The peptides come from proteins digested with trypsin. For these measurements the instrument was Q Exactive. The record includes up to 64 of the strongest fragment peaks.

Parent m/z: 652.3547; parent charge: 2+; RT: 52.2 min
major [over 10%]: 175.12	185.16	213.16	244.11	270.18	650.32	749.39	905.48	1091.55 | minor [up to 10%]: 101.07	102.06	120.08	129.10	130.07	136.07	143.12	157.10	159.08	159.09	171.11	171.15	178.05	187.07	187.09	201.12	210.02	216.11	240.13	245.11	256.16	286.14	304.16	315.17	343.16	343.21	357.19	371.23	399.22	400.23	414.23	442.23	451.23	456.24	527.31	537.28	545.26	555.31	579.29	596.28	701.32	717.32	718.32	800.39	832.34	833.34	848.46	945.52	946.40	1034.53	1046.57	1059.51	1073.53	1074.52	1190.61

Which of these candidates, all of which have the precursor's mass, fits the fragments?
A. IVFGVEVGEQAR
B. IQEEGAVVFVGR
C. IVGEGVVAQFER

C fits best. b and y ions with a match: 4 for A, 2 for B and 16 for C.

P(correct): 0.99
Peak labels: 101.07 immonium Q, 102.06 immonium E, 120.08 immonium F, 129.10 int. VG-CO, 143.12 int. VA-CO, 157.10 int. VG, 159.08 int. GE-CO, 171.11 int. VA, 175.12 y1, 185.16 a2, 187.07 int. GE, 213.16 b2, 256.16 int. GVV, 270.18 b3, 286.14 int. VGE, 304.16 y2, 343.16 int. VGEG, 371.23 a4, 399.22 b4, 451.23 y3, 456.24 b5, 527.31 a6, 555.31 b6, 579.29 y4, 650.32 y5, 749.39 y6, 848.46 y7, 905.48 y8, 1034.53 y9, 1073.53 y10-H2O, 1074.52 y10-NH3, 1091.55 y10, 1190.61 y11